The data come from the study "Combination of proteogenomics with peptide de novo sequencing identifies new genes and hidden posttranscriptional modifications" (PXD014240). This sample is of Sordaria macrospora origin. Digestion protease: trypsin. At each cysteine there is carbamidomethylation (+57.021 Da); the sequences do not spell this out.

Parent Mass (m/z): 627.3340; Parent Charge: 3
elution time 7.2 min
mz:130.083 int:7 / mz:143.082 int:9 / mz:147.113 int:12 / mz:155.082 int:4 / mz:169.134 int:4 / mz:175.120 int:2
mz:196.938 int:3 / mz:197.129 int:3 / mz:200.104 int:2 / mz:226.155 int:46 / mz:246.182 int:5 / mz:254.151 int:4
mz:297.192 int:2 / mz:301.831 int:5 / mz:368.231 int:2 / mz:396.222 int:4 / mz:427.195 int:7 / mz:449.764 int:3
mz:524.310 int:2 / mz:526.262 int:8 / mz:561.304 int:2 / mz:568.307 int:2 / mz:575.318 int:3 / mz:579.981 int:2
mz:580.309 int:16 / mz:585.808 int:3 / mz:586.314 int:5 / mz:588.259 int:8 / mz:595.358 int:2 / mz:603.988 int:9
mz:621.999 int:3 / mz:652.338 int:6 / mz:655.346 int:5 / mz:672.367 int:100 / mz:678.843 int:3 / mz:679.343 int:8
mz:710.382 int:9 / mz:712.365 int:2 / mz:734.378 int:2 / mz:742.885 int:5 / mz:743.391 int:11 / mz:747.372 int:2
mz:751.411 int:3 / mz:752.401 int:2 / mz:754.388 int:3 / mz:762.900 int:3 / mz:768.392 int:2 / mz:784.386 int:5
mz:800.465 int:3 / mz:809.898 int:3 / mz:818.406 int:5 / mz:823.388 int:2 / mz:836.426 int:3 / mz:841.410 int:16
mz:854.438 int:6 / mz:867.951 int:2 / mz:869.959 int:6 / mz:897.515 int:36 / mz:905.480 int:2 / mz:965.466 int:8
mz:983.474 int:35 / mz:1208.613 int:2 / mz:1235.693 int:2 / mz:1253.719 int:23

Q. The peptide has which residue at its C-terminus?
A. K, lysine.

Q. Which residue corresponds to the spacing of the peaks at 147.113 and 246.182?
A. The two peaks differ by 99.069; this matches valine (V), residue mass 99.068.

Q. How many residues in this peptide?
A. 19 residues long.

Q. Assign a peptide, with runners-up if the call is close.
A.
- AAGPVKADGSEPKPSNQVK: near certain

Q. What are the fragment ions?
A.
672.367  y6
226.155  internal-PK
897.515  y8
983.474  b11
147.113  y1
710.382  b8
143.082  b2
965.466  b11-H2O
526.262  internal-PSNQV
427.195  internal-PSNQ
854.438  b10
652.338  internal-PKPSNQ
246.182  y2
655.346  y6-NH3
742.885  y14^2
155.082  internal-GP
169.134  internal-PV-CO
254.151  b6-NH3^2
396.222  b5
197.129  internal-PV
575.318  y5
836.426  b10-H2O
678.843  y13^2
585.808  y11^2
800.465  y7
568.307  internal-PVKADG
595.358  b7
200.104  b3
368.231  a5
1208.613  b13
734.378  y14-NH3^2
524.310  b6

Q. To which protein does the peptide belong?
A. Uncharacterized protein (SMACR_05340, A0A8S8ZSR6), residues 97 to 115.